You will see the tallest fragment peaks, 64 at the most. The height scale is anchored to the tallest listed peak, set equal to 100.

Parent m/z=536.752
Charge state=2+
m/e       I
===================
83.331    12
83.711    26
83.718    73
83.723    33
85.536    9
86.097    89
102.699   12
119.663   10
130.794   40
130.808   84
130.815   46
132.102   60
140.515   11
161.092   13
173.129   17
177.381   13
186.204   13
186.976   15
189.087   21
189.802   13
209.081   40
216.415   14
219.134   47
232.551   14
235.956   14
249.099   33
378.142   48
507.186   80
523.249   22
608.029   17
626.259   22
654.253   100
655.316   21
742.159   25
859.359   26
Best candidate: (-17.03)-QHEEFVTSL
ID confidence: high
Also possible: none
PTMs: cyclisation to pyroglutamate on the N-terminus
Intensity explained: 45%
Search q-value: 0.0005
Species: Homo sapiens
Precursor neutral mass: 1071.489 Da
Order taken from the database: Q1-H2, V6-T7
Annotated peaks: {"b5+": 654.253, "immonium L/I": 86.097, "b4+": 507.186, "y1+": 132.102, "b3+": 378.142, "y2+": 219.134, "b2+": 249.099, "a5+": 626.259, "internal-TS": 189.087, "internal-TS-CO": 161.092}

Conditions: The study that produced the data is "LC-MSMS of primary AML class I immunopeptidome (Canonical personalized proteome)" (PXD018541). Sample organism: Homo sapiens. Recorded for this sample: material: leukemic blasts; clinical group: acute myeloid leukemia; extract: MHC class I peptides. There was no protease digestion in this experiment. MS instrument: Q Exactive HF.